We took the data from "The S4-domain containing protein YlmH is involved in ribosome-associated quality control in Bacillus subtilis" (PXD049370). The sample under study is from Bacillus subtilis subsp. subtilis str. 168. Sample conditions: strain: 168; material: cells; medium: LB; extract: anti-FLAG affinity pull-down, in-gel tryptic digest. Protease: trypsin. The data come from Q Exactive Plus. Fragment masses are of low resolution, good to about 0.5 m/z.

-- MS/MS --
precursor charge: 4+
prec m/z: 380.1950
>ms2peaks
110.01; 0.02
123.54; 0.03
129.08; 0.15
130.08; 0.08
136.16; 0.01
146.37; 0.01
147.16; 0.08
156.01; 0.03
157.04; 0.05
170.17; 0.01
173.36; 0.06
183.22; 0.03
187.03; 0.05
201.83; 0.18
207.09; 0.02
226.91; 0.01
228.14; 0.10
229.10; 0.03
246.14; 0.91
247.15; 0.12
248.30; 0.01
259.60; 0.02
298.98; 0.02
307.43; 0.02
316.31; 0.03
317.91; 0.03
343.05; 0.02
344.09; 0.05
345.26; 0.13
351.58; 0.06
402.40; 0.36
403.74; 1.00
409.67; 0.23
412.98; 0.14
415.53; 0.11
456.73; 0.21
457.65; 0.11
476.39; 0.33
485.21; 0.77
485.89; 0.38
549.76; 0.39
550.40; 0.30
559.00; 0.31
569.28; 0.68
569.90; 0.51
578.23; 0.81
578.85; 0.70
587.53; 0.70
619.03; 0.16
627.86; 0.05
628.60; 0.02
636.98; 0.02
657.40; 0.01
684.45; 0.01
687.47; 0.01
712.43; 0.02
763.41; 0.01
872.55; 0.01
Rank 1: EDGKYHLSGEGVVK
How sure: fairly confident
Also possible: nothing close
Monoisotopic mass: 1516.7522 Da
From protein: Enolase (eno, P37869)
Peak annotations: 129.08 is y1-H2O, 147.16 is y1, 173.36 is y3 2+, 201.83 is y4 2+, 228.14 is y2-H2O, 246.14 is y2, 345.26 is y3, 402.40 is y4, 456.73 is b8-H2O 2+, 485.21 is b9-H2O 2+, 549.76 is b10-H2O 2+, 559.00 is b10 2+, 578.23 is b11-H2O 2+, 587.53 is b11 2+, 627.86 is b12-H2O 2+, 712.43 is b6-H2O